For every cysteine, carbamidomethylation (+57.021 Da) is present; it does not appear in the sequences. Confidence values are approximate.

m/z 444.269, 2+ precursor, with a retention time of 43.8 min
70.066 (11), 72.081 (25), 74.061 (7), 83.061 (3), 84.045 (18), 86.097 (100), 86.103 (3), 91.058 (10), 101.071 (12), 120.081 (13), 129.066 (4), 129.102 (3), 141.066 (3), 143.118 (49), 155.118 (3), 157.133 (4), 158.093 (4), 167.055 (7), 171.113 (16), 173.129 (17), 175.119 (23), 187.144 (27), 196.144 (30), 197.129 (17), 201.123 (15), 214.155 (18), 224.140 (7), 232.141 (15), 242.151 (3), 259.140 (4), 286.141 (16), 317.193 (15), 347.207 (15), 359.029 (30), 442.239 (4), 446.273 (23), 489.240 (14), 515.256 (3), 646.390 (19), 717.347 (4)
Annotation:
immonium L/I 86.097
int VA-CO 143.118
immonium V 72.081
y1 175.119
y4 446.273
y6 646.390
a2 214.155
immonium Q-NH3 84.045
int LS-CO 173.129
int VA 171.113
int LS 201.123
y3 347.207
a1 101.071
b2-H2O 224.140
immonium T 74.061
y1-NH3 158.093
y2-NH3 259.140
b2 242.151
Candidate peptides:
#1 QLSIVATR (near certain)
Modifications: none; Calculated mass: 886.5236 Da; Explained intensity: 61%; Cleavages seen: 4 of 7; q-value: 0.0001; Measured neutral mass: 886.523 Da; Residues whose order the peaks leave open: Q1-L2, S3-I4, A6-T7

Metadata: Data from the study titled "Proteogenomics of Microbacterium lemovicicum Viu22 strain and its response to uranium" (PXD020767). Sample origin: Microbacterium sp. LEw-1055. Proteins separated by SDS-PAGE, bands sliced and digested with trypsin; peptides analysed by nanoLC-MS/MS on a Q Exactive HF with a 180-min gradient. Sample details: strain: Viu22. Proteins were digested with trypsin. The measurements were made on Q Exactive HF.